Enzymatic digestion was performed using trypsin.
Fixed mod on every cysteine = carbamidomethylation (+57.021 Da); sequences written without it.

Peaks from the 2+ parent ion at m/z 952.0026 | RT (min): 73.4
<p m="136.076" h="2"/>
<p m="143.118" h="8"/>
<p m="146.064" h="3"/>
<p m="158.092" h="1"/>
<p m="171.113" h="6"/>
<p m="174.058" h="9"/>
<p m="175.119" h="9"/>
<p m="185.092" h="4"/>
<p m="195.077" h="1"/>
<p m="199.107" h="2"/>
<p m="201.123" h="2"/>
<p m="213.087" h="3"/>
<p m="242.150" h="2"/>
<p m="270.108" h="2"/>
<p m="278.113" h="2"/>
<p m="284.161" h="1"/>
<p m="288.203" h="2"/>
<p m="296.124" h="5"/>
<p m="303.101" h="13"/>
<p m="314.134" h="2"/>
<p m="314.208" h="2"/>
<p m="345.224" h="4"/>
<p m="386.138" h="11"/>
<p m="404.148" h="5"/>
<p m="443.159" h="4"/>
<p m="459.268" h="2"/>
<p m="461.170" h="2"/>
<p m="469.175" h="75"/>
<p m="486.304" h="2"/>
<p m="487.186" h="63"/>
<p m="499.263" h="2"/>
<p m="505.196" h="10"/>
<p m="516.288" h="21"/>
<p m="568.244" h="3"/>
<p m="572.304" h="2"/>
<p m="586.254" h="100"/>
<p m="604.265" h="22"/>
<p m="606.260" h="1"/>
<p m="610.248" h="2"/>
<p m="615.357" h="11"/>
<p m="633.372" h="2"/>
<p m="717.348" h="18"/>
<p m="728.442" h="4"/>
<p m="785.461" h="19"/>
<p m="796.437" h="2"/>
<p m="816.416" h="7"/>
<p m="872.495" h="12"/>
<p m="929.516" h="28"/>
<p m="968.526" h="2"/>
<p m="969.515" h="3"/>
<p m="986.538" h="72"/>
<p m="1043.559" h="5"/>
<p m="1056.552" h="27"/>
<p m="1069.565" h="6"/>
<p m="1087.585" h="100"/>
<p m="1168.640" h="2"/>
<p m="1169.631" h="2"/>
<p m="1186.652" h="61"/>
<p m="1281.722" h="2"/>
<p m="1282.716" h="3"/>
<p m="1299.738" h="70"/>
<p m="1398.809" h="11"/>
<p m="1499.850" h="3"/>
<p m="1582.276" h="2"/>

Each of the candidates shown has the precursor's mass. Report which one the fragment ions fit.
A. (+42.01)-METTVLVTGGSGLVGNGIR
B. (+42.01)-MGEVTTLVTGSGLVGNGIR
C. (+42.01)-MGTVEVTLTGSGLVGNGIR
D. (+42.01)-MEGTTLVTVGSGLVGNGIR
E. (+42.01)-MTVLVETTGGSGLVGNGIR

It is A, (+42.01)-METTVLVTGGSGLVGNGIR. Match counts for b and y ions: 23 for A, 11 for B, 11 for C, 13 for D and 14 for E.

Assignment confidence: very high
What each peak is:
- y(1)+, 175.119
- y(2)+, 288.203
- y(3)+, 345.224
- y(4)+, 459.268
- y(5)+, 516.288
- y(6)+, 615.357
- y(7)+, 728.442
- y(8)+, 785.461
- y(9)+, 872.495
- y(10)+, 929.516
- y(11)+, 986.538
- y(12)+, 1087.585
- y(13)+, 1186.652
- y(14)+, 1299.738
- y(15)+, 1398.809
- y(16)+, 1499.850
- b(1)+, 174.058
- b(2)+, 303.101
- b(3)+, 404.148
- b(4)+, 505.196
- b(5)+, 604.265
- b(6)+, 717.348
- b(7)+, 816.416
- y(1)-NH3+, 158.092
- y(5)-NH3+, 499.263
- y(11)-H2O+, 968.526
- y(11)-NH3+, 969.515
- y(12)-H2O+, 1069.565
- y(13)-H2O+, 1168.640
- y(13)-NH3+, 1169.631
- y(14)-H2O+, 1281.722
- y(14)-NH3+, 1282.716
- b(3)-H2O+, 386.138
- b(4)-H2O+, 487.186
- b(5)-H2O+, 586.254
- a(1)+, 146.064
- internal-GL-CO, 143.118
- internal-GL, 171.113
- internal-TV, 201.123
- internal-TVL, 314.208